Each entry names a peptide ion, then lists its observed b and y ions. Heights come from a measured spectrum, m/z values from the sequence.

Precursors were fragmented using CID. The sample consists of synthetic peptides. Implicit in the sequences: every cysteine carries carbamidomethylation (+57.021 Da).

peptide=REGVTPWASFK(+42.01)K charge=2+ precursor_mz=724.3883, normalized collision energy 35
286.151 5 b2
317.218 51 y2
343.172 3 b3
404.721 13 y6(2+)
413.714 15 b7(2+)
442.241 19 b4
449.233 3 b8(2+)
464.287 26 y3
492.749 3 b9(2+)
503.771 1 y8(2+)
543.289 84 b5
551.319 59 y4
553.306 1 y9(2+)
566.283 1 b10(2+)
622.356 41 y5
640.341 2 b6
646.338 1 y11(2+)
651.336 20 b11(2+)
808.435 9 y6
826.421 52 b7
897.458 98 b8
905.488 100 y7
984.490 55 b9
1006.536 20 y8
1105.604 3 y9
1131.558 99 b10
1162.625 11 y10
1291.668 10 y11
1301.664 89 b11

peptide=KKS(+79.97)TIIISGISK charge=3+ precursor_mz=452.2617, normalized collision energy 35
129.102 2 b2(2+)
147.113 3 y1
234.145 6 y2
246.145 6 y5(2+)
257.197 12 b2
263.125 3 b4(2+)
302.687 19 y6(2+)
319.667 14 b5(2+)
347.229 5 y3
359.229 18 y7(2+)
376.209 38 b6(2+)
404.250 35 y4
424.196 88 b3
432.751 36 b7(2+)
476.267 5 b8(2+)
491.282 98 y5
504.778 3 b9(2+)
525.243 3 b4
561.320 4 b10(2+)
604.366 100 y6
613.841 5 y11(2+)
638.327 20 b5
717.451 33 y7
751.411 15 b6
864.495 1 b7

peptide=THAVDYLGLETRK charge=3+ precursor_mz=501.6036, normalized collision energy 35
239.114 26 b2
303.214 1 y2
310.151 6 b3
323.698 5 y5(2+)
352.208 12 y6(2+)
400.701 2 b7(2+)
404.262 11 y3
409.219 6 b4
429.211 2 b8(2+)
485.753 1 b9(2+)
490.282 31 y8(2+)
524.246 7 b5
533.304 20 y4
547.796 4 y9(2+)
597.330 12 y10(2+)
632.848 100 y11(2+)
646.388 7 y5
678.849 5 b12(2+)
687.310 23 b6
701.378 3 y12(2+)
703.410 33 y6
800.394 5 b7
816.494 2 y7
857.415 11 b8
970.499 1 b9

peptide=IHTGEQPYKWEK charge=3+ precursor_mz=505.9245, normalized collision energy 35
489.756 5 y7(2+)
538.262 11 b5
582.788 11 y9(2+)
590.330 7 y4
620.809 3 b10(2+)
633.312 100 y10(2+)
666.321 5 b6
685.330 23 b11(2+)
701.841 12 y11(2+)
753.393 4 y5
850.446 21 y6

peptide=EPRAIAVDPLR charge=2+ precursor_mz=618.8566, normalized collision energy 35
385.256 40 y3
505.809 1 y9(2+)
554.335 100 y10(2+)
852.457 30 b8
854.509 1 y8

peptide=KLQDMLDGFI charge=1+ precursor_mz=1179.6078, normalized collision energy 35
370.245 1 b3
485.272 9 b4
564.303 1 y5
616.312 5 b5
695.343 2 y6
729.396 15 b6
844.423 69 b7
901.445 8 b8
938.429 3 y8
1048.513 100 b9
1051.513 3 y9

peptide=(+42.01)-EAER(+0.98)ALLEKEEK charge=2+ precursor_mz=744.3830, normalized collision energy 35
243.098 6 b2
276.155 16 y2
372.140 21 b3
388.213 2 y6(2+)
405.198 10 y3
480.274 5 y8(2+)
529.225 8 b4
533.293 31 y4
542.288 2 b9(2+)
558.817 13 y9(2+)
600.262 25 b5
623.338 8 y10(2+)
658.856 53 y11(2+)
662.336 27 y5
671.330 6 b11(2+)
713.346 50 b6
775.420 32 y6
826.430 10 b7
888.504 28 y7
955.473 4 b8
959.541 100 y8
1083.568 1 b9
1116.626 5 y9
1212.611 23 b10
1245.668 1 y10
1316.706 2 y11
1341.653 10 b11

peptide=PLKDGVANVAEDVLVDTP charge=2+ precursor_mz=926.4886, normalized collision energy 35
339.239 7 b3
454.266 6 b4
511.287 2 b5
544.298 2 y5
605.309 4 b12(2+)
610.356 7 b6
643.366 4 y6
654.843 13 b13(2+)
681.393 5 b7
711.385 16 b14(2+)
760.920 21 b15(2+)
795.436 16 b8
818.433 90 b16(2+)
821.420 1 y16(2+)
868.957 100 b17(2+)
877.962 10 y17(2+)
887.436 15 y8
894.504 32 b9
1094.584 17 b11
1209.611 12 b12
1308.679 10 b13
1398.711 7 y14
1421.763 15 b14
1513.738 5 y15
1520.832 8 b15
1635.859 3 b16

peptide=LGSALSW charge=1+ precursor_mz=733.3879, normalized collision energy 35
258.145 3 b3
292.129 14 y2
329.182 30 b4
405.213 15 y3
442.266 100 b5
476.250 8 y4
529.298 72 b6
563.282 7 y5
620.304 3 y6

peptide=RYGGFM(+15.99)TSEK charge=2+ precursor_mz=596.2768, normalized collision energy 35
581.283 25 b5
728.318 25 b6
829.366 25 b7
916.398 50 b8
1045.441 100 b9

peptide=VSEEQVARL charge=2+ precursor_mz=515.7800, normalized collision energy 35
187.108 8 b2
288.203 31 y2
316.150 3 b3
359.240 43 y3
422.730 12 y7(2+)
445.193 11 b4
450.233 100 b8(2+)
458.309 30 y4
466.246 30 y8(2+)
573.251 11 b5
586.367 23 y5
672.320 14 b6
715.410 22 y6
743.357 15 b7
844.452 25 y7
899.458 6 b8
931.484 11 y8

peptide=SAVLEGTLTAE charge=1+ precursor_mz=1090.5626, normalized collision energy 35
371.229 2 b4
500.271 8 b5
534.277 2 y5
557.293 6 b6
591.298 14 y6
658.341 10 b7
720.341 14 y7
771.425 51 b8
833.425 25 y8
872.472 76 b9
932.494 4 y9
943.509 100 b10

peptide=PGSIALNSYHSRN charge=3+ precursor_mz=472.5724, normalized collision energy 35
155.081 15 b2
242.114 15 b3
257.130 15 y4(2+)
338.662 8 y5(2+)
355.198 15 b4
376.194 31 y3
382.178 15 y6(2+)
426.235 23 b5
439.199 38 y7(2+)
495.741 46 y8(2+)
513.253 54 y4
531.260 77 y9(2+)
539.319 15 b6
564.278 8 b11(2+)
587.802 31 y10(2+)
631.318 92 y11(2+)
642.328 54 b12(2+)
659.829 100 y12(2+)
676.316 8 y5
763.348 15 y6
877.391 8 y7